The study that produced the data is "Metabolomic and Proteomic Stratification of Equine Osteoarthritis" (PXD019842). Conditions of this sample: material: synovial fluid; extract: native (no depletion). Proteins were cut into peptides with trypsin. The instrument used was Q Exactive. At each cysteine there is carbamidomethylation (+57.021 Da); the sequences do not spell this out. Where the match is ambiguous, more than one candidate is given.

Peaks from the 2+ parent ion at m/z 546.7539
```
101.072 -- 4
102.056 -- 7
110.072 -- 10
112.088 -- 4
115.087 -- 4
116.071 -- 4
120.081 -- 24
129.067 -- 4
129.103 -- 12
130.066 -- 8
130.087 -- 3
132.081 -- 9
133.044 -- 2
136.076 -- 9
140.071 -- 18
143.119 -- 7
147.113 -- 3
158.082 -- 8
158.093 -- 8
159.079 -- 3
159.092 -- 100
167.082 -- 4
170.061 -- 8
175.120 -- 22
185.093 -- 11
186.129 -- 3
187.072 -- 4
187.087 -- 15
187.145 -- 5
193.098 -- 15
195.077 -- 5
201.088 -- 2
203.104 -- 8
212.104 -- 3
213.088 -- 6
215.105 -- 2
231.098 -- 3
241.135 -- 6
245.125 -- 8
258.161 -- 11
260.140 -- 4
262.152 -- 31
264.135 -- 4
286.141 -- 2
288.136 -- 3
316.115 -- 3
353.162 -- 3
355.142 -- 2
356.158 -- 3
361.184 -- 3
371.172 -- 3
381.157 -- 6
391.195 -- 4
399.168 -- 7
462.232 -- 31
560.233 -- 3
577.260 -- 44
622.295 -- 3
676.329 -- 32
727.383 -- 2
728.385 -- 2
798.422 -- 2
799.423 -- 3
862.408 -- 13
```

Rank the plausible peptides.
ETWVDAESR, 0.99

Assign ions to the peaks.
| m/z | ion |
|---|---|
| 159.092 | imm(W) |
| 577.260 | y(5) |
| 676.329 | y(6) |
| 462.232 | y(4) |
| 262.152 | y(2) |
| 175.120 | y(1) |
| 862.408 | y(7) |
| 158.093 | y(1)-NH3 |
| 245.125 | y(2)-NH3 |
| 203.104 | a(2) |
| 102.056 | a(1) |
| 399.168 | b(3)-H2O |
| 213.088 | b(2)-H2O |
| 187.072 | internal DA |
| 112.088 | imm(R-NH3) |
| 391.195 | y(3) |
| 260.140 | internal TW-CO |
| 288.136 | internal TW |
| 231.098 | b(2) |
| 316.115 | internal DAE |
| 159.079 | internal DA-CO |
| 560.233 | y(5)-NH3 |
| 215.105 | internal VD |
| 201.088 | internal AE |
| 286.141 | internal VDA |

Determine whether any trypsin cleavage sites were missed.
The peptide contains none.

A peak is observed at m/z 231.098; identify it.
m/z 231.098: b(2), the first 2 residues (ET), charge 1+.

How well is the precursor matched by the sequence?
Taking 546.7515 as the calculated m/z, the error equals +4.5 ppm.